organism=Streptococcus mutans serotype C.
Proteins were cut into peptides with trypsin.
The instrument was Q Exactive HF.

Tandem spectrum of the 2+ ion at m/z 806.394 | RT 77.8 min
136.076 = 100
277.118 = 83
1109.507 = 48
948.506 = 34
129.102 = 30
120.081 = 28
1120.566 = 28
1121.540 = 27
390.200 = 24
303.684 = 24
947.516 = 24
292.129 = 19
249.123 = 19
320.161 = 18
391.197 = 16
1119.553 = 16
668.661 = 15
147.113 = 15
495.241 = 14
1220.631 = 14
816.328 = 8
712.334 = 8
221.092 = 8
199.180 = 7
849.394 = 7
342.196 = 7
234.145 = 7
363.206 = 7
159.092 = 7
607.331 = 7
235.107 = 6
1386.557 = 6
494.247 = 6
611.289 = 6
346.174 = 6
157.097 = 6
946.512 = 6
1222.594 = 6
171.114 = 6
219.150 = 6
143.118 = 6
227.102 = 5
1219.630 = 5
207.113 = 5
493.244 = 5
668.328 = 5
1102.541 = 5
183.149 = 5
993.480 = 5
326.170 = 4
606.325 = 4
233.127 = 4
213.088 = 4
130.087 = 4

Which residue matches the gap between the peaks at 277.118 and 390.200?
Peak-to-peak difference 113.082; matches leucine or isoleucine (L/I), residue mass 113.084.

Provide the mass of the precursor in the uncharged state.
The calculation (m/z − 1.00728) × 2 returns 1610.773 Da.

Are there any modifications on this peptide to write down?
No, there is none to report.

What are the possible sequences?
FEILPYHTMGEFK
Conf.: almost certain, 99%

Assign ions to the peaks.
120.081 [imm. F], 129.102 [y1-H2O], 130.087 [y1-NH3], 136.076 [imm. Y], 147.113 [y1], 249.123 [a2], 277.118 [b2], 390.200 [b3], 611.289 [y5], 712.334 [y6], 849.394 [y7], 1109.507 [y9], 1222.594 [y10]